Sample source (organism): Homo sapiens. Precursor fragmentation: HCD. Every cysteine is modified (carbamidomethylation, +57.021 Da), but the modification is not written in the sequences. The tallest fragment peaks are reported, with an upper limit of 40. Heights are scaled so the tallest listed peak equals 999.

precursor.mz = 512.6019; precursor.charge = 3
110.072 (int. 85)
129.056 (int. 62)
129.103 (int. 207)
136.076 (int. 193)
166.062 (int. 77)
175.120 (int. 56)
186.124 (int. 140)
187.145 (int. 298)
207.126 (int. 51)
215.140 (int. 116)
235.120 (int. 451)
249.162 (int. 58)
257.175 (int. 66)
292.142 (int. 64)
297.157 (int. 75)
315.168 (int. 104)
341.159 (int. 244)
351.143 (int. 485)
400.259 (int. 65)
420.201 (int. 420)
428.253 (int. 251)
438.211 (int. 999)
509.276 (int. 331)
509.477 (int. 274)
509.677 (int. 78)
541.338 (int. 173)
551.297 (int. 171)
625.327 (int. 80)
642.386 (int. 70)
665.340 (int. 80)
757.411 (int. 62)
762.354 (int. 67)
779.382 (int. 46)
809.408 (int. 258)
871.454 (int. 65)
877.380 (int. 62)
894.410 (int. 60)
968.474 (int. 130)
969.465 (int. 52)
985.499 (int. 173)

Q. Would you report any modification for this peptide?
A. No, none.

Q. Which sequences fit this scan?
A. GKEILTDNNIPHGQ (confident)

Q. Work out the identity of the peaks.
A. 110.072 -> imm(H) | 186.124 -> b2 | 187.145 -> internal LT-CO | 207.126 -> internal PH-CO | 215.140 -> internal LT | 235.120 -> internal PH | 292.142 -> internal PHG | 297.157 -> b3-H2O | 315.168 -> b3 | 341.159 -> y3 | 400.259 -> a4 | 420.201 -> y4-H2O | 428.253 -> b4 | 438.211 -> y4 | 541.338 -> b5 | 551.297 -> y5 | 642.386 -> b6 | 665.340 -> y6 | 757.411 -> b7 | 762.354 -> y7-NH3 | 779.382 -> y7 | 871.454 -> b8 | 877.380 -> y8-NH3 | 894.410 -> y8 | 968.474 -> b9-NH3 | 985.499 -> b9

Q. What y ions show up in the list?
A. y3, y4, y5, y6, y7 and y8.

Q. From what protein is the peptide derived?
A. E3 ubiquitin-protein ligase RNF25 (RNF25, Q96BH1), residues 121 to 134.

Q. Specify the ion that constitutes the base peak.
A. You are looking at y4 at m/z 438.211, which corresponds to the last 4 residues (PHGQ), charge 1+.